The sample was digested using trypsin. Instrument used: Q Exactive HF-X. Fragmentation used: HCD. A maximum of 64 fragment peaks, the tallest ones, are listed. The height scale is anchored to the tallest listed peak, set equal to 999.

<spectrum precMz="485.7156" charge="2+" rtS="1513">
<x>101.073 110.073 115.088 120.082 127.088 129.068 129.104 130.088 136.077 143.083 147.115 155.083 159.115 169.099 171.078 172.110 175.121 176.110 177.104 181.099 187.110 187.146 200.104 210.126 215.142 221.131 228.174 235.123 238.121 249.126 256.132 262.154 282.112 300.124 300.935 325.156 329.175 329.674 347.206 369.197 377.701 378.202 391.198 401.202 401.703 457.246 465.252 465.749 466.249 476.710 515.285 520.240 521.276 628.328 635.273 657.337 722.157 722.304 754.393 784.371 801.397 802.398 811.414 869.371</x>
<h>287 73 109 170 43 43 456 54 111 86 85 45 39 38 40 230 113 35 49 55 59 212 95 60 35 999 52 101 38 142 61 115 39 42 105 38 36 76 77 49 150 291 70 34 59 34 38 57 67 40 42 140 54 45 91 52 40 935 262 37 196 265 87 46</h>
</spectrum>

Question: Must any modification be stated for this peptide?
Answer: None to report.

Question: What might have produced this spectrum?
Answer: TFSDEESR
P(correct): 99%

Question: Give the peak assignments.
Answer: 221.131 a2; 722.304 y6; 120.082 immonium F; 249.126 b2; 520.240 y4; 262.154 y2; 175.121 y1; 635.273 y5; 391.198 y3; 869.371 y7; 476.710 prec-H2O++

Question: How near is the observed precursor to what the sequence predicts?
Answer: Using the theoretical m/z of 485.7093, one obtains an error of +13.1 ppm.